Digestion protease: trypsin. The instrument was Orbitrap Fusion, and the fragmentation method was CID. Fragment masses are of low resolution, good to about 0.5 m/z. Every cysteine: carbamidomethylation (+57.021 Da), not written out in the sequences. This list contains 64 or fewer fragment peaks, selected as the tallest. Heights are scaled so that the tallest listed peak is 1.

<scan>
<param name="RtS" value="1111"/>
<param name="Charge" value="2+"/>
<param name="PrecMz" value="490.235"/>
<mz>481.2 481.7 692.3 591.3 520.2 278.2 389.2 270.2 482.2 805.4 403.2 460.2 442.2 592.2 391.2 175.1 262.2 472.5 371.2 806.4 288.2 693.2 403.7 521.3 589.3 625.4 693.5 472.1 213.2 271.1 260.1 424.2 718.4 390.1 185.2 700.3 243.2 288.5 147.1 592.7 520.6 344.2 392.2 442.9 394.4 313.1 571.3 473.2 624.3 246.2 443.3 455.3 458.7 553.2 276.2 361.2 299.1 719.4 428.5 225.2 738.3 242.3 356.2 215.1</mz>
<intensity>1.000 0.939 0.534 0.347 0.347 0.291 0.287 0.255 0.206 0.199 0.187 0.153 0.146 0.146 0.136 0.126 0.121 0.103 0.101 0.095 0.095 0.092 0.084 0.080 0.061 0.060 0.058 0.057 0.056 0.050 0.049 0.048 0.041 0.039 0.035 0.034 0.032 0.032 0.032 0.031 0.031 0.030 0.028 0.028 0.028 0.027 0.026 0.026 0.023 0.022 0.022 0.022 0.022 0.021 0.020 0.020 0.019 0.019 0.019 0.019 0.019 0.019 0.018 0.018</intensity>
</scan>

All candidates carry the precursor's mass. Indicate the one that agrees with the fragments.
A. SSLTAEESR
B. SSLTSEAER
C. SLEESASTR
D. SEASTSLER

A
b and y ions matched: 13 for A, 7 for B, 6 for C and 4 for D.

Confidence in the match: almost certain
Peak annotations:
* 481.2 = precursor-H2O(2+)
* 692.3 = y(6)
* 591.3 = y(5)
* 520.2 = y(4)
* 389.2 = b(4)
* 270.2 = b(3)-H2O
* 805.4 = y(7) or b(8)
* 403.2 = y(7)(2+)
* 460.2 = b(5)
* 442.2 = b(5)-H2O
* 592.2 = y(5) iso1
* 391.2 = y(3)
* 175.1 = b(2) or y(1)
* 262.2 = y(2)
* 371.2 = b(4)-H2O
* 288.2 = b(3)
* 693.2 = y(6) iso1
* 589.3 = b(6)
* 260.1 = a(3)
* 718.4 = b(7)
* 390.1 = b(4) iso1
* 700.3 = b(7)-H2O
* 147.1 = a(2)
* 392.2 = y(3) iso1
* 571.3 = b(6)-H2O
* 719.4 = b(7) iso1